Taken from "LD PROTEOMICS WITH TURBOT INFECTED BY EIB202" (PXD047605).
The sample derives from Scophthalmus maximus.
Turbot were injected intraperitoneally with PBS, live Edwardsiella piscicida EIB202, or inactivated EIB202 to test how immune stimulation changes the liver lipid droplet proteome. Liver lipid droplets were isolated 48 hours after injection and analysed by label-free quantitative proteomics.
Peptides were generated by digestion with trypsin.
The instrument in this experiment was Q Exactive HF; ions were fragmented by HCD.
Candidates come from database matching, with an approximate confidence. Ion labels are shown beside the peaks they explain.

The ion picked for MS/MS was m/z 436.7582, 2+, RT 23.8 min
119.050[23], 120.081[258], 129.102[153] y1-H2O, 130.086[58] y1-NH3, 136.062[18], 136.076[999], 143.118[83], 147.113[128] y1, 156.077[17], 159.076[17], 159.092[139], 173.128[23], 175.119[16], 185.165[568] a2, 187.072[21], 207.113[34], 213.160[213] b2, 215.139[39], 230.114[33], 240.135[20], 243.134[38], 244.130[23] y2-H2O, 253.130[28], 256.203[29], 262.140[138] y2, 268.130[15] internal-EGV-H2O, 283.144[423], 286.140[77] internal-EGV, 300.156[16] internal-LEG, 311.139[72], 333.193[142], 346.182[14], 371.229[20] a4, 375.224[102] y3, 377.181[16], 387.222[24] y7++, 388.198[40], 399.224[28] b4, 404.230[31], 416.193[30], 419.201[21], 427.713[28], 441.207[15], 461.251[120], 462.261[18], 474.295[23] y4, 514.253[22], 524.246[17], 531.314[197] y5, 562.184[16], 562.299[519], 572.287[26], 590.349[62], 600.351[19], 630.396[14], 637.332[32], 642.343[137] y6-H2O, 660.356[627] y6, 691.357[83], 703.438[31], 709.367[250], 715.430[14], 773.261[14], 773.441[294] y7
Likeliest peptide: VLEGVLDK [0.99]
Chemical formula: C39H69N9O13
Mass error: +0.4 ppm
Matched intensity: 42%
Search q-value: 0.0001
Probably co-isolated: YFTGAWK [z=2] - b2 311.139; y2 333.193; y3 404.230; y4 461.251; y5 562.299; y6 709.367